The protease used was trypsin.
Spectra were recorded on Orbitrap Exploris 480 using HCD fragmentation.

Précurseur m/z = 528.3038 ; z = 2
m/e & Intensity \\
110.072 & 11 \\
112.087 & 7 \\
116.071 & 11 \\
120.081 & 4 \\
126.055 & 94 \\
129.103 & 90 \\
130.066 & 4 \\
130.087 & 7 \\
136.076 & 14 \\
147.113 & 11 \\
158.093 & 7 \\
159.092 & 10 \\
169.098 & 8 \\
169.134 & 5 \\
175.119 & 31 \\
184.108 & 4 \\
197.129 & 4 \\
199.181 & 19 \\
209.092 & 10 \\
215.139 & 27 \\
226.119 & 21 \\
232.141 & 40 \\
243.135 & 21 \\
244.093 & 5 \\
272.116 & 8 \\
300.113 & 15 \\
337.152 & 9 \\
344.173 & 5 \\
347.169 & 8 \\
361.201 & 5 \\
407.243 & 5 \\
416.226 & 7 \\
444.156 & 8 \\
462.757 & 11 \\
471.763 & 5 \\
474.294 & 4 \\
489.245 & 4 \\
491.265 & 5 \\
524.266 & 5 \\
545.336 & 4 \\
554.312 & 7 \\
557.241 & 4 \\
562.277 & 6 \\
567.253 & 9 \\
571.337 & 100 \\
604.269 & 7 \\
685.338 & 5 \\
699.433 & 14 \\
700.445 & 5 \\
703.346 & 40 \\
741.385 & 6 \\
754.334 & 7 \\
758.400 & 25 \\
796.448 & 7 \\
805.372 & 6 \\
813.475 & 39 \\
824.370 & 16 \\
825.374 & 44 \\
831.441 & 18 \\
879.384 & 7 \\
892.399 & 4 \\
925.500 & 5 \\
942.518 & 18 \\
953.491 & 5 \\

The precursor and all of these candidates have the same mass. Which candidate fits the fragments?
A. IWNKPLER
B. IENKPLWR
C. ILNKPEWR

B

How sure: near certain
Interpreted peaks:
571.337	y4
813.475	y6
175.119	y1
215.139	a2
243.135	b2
942.518	y7
699.433	y5
462.757	y7-H2O 2+
159.092	W immonium
112.087	R-NH3 immonium
554.312	y4-NH3
796.448	y6-NH3
158.093	y1-NH3
925.500	y7-NH3
344.173	y2-NH3
471.763	y7 2+
361.201	y2
407.243	y6 2+